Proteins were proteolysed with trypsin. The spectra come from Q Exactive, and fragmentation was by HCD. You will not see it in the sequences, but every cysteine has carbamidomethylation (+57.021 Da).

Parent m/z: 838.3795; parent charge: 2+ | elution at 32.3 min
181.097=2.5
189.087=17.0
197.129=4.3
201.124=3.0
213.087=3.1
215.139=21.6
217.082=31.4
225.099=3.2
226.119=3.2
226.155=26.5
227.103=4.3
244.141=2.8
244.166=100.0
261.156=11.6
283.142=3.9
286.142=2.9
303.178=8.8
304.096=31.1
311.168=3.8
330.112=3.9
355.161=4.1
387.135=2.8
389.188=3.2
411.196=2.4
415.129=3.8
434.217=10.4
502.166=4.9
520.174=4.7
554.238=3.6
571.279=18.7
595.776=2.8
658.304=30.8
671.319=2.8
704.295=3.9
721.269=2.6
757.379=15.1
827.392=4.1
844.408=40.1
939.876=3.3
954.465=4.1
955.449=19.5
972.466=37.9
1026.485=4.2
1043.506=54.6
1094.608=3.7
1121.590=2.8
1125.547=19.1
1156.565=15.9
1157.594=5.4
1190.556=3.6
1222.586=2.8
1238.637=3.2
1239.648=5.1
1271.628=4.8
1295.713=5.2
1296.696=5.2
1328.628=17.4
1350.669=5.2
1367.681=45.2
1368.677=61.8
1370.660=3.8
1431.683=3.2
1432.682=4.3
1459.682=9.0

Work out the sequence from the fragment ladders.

Charge 2+ and m/z 838.3795 put the neutral mass of the precursor at 1674.744 Da.

y ions: C-terminus first, starting mass water plus a proton (19.018):
y2 303.178: +284.160 = a gap that fits Q + R (order open)
y3 434.217: +131.039 = M
y4 571.279: +137.062 = H
y5 658.304: +87.025 = S
y6 757.379: +99.075 = V
y7 844.408: +87.029 = S
y8 972.466: +128.058 = Q
y9 1043.506: +71.040 = A
y11 1271.628: +228.122 = a gap that fits D + L/I, or E + V (order open)
y13 1459.682: +188.054 = a gap that fits G + M (order open)
What remains between the final y ion and the whole peptide (MH+)? 216.07 = a gap that fits D + T, or E + S (order open)

b series | from N-terminus | start H+ (1.007):
b2 217.082: +216.075 = a gap that fits D + T, or E + S (order open)
b(n) 520.174: +303.092 = an unassigned stretch
b(n) 704.295: +184.121 = a gap that fits A + L/I (order open)

Given the precursor mass, the b ion at 520.174 and the y ion at 1271.628 break bonds that are 115.04 apart: D
Given the precursor mass, the b ion at 520.174 and the y ion at 1043.506 break bonds that are 113.08 apart: L/I

Partial sequence: <216.075><188.054>DLAQSVSHM<284.160>. L = Leu or Ile.

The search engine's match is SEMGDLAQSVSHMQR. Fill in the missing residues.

Gap 216.075 -> SE (216.075)
Gap 188.054 -> MG (188.062)
Gap 284.160 -> QR (284.160)
Peptide mass: 1674.745 Da (calculated).

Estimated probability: 99%
Fragment assignments: 189.087 = a(2); 217.082 = b(2); 225.099 = int. SH; 286.142 = int. GDL; 303.178 = y(2); 304.096 = int. MGD; 330.112 = b(3)-18; 387.135 = b(4)-18; 411.196 = int. SVSH; 434.217 = y(3); 502.166 = b(5)-18; 520.174 = b(5); 571.279 = y(4); 658.304 = y(5); 704.295 = b(7); 757.379 = y(6); 827.392 = y(7)-17; 844.408 = y(7); 954.465 = y(8)-18; 955.449 = y(8)-17; 972.466 = y(8); 1026.485 = y(9)-17; 1043.506 = y(9); 1271.628 = y(11); 1328.628 = y(12); 1459.682 = y(13)